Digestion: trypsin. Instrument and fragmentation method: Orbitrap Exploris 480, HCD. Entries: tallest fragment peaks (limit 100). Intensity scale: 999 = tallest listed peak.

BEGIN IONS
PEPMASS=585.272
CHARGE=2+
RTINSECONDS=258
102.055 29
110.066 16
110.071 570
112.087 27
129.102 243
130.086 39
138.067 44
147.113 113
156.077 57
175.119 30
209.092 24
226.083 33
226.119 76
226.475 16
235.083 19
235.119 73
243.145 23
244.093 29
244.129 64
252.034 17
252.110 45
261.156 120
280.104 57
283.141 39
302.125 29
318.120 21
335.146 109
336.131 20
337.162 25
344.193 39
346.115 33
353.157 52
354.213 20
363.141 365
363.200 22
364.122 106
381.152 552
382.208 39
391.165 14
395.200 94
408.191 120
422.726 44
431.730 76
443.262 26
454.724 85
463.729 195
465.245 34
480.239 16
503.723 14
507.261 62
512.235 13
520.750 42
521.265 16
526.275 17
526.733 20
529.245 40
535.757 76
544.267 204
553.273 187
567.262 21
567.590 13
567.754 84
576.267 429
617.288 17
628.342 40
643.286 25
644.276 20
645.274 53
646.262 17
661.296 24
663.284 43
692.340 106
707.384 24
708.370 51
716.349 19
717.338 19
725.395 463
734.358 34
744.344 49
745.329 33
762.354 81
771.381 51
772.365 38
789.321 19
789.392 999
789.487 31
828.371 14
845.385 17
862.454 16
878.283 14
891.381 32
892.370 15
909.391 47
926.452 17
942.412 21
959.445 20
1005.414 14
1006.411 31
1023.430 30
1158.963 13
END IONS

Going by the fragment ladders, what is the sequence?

In neutral form, the 2+ precursor at m/z 585.272 has a mass of 1168.529 Da.

y series, read from the C-terminus, starting from water plus a proton (19.018):
y1 147.113: +128.095 = K
y2 261.156: +114.043 = N
y3 408.191: +147.035 = M(+15.99)
y4 507.261: +99.070 = V
y6 692.340: +185.079 = a gap that fits A + N, or G + Q (order open)
y7 789.392: +97.052 = P
y8 926.452: +137.060 = H
Final y -> MH+: 243.08 = a gap that fits D + Q, or E + N, or G + W (order open)

Here is the b series, read from the N-terminus and starting from a proton (1.007):
b2 244.093: +243.086 = a gap that fits D + Q, or E + N, or G + W (order open)
b3 381.152: +137.059 = H
b? 663.284: +282.132 = an open gap
b? 762.354: +99.070 = V
b? 909.391: +147.037 = M(+15.99)
b? 1023.430: +114.039 = N
Last b ion to whole peptide (MH+, less water): 128.10 = K

The steps fix <243.086>HP<185.079>VM(ox)NK, where a mass stands for residues that they leave open.

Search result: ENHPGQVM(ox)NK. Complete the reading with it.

- EN: calculated 243.086, observed 243.086
- GQ: calculated 185.080, observed 185.079
Calculated mass 1168.530 Da; observed 1168.529 Da.

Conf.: 99%
What each peak is: 789.392: y7+ | 110.071: Imm-H | 381.152: b3+ | 725.395: y7-CH4SO+ | 576.267: p-H2O++ | 363.141: b3-H2O+ | 129.102: y1-H2O+ | 463.729: y8++ | 553.273: p-CH4SO++ | 261.156: y2+ | 408.191: y3+ | 147.113: y1+ | 692.340: y6+ | 364.122: b3-NH3+ | 395.200: y7++ | 762.354: b7+ | 431.730: y8-CH4SO++ | 235.119: internal HP | 244.129: y2-NH3+ | 507.261: y4+ | 645.274: b6-H2O+ | 353.157: a3+ | 744.344: b7-H2O+ | 909.391: b8+ | 252.110: internal NH | 663.284: b6+ | 520.750: y9++ | 529.245: internal PGQVM(ox) | 628.342: y6-CH4SO+ | 130.086: y1-NH3+ | 382.208: internal PGQV | 283.141: internal PGQ | 344.193: y3-CH4SO+ | 772.365: y7-NH3+ | 734.358: a7+ | 745.329: b7-NH3+ | 226.083: b2-H2O+ | 891.381: b8-H2O+ | 1006.411: b9-NH3+ | 1023.430: b9+ | 102.055: a1+ | 244.093: b2+ | 443.262: y4-CH4SO+ | 643.286: internal PGQVM(ox)N | 243.145: y2-H2O+ | 363.200: y7-CH4SO++ | 845.385: b8-CH4SO+ | 646.262: b6-NH3+ | 926.452: y8+ | 862.454: y8-CH4SO+ | 892.370: b8-NH3+ | 391.165: y3-NH3+ | 1005.414: b9-H2O+ | 512.235: y9-NH3++